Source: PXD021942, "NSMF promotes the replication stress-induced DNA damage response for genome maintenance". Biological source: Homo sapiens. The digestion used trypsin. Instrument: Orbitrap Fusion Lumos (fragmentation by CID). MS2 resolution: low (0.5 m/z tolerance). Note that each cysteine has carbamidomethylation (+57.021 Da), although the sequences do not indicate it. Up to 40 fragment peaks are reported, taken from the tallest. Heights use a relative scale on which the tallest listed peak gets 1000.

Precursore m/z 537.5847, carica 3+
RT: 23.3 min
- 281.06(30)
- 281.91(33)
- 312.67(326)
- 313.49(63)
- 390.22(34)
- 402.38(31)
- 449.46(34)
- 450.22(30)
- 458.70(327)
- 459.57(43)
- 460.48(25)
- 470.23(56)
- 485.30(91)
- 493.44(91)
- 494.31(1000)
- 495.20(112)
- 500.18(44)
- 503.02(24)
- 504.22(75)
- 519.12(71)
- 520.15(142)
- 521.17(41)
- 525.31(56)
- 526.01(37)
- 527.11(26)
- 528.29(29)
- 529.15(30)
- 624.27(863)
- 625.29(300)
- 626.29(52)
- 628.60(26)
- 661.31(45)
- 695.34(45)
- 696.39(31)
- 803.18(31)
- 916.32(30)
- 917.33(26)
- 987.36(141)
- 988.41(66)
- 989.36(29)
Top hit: ECPGCAQLAPGPTPR
How sure: 99%
Mods: only the fixed ones; Molecular formula: C66H107N21O22S2; Mass error: -1.1 ppm; Cleavages seen: 5 of 14
Fragment annotation:
- y(4)+, 470.23
- y(6)+, 624.27
- y(6)++, 312.67
- y(7)+, 695.34
- y(10)++, 504.22
- b(7)+, 803.18
- b(8)+, 916.32
- b(8)++, 458.70
- b(9)+, 987.36
- b(9)++, 494.31
- b(9)-H2O++, 485.30
- y(6)+ isotope, 625.29
- b(9)+ isotope, 988.41